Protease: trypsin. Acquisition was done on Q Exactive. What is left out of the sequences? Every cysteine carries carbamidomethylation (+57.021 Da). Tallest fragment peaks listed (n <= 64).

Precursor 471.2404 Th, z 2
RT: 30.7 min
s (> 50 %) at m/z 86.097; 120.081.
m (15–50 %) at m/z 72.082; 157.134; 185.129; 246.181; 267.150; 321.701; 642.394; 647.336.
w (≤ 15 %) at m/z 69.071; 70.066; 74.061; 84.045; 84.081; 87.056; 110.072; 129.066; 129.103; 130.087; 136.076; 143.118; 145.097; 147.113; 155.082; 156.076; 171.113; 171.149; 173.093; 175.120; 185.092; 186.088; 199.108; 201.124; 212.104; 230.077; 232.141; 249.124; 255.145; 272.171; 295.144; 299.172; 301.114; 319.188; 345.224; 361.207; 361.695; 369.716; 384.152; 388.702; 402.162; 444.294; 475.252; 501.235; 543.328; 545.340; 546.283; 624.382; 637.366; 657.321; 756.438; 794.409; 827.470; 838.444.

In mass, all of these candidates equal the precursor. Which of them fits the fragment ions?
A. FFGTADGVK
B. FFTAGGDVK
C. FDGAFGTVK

B; FFTAGGDVK. Series b and y, matched ions: 5 for A, 8 for B and 3 for C.

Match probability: 0.99
Assigned peaks: 120.081 (imm. F) | 267.150 (a2) | 647.336 (y7) | 246.181 (y2) | 72.082 (imm. V) | 129.103 (y1-H2O) | 475.252 (y5) | 295.144 (b2) | 546.283 (y6) | 147.113 (y1) | 130.087 (y1-NH3) | 173.093 (int(TA)) | 84.081 (imm. K-NH3) | 74.061 (imm. T) | 794.409 (y8) | 186.088 (int(AGG)) | 301.114 (int(AGGD)) | 388.702 (y8-H2O++) | 129.066 (int(AG)) | 145.097 (int(TA-CO)) | 361.207 (y3) | 155.082 (int(TA-H2O)) | 230.077 (int(GGD)) | 249.124 (int(FT))
Probably co-isolated: IANPTVLGR [z=2] - 175.120 (y1) | 185.129 (b2) | 232.141 (y2) | 299.172 (b3) | 345.224 (y3) | 444.294 (y4) | 545.340 (y5) | 642.394 (y6) | 756.438 (y7) | 827.470 (y8)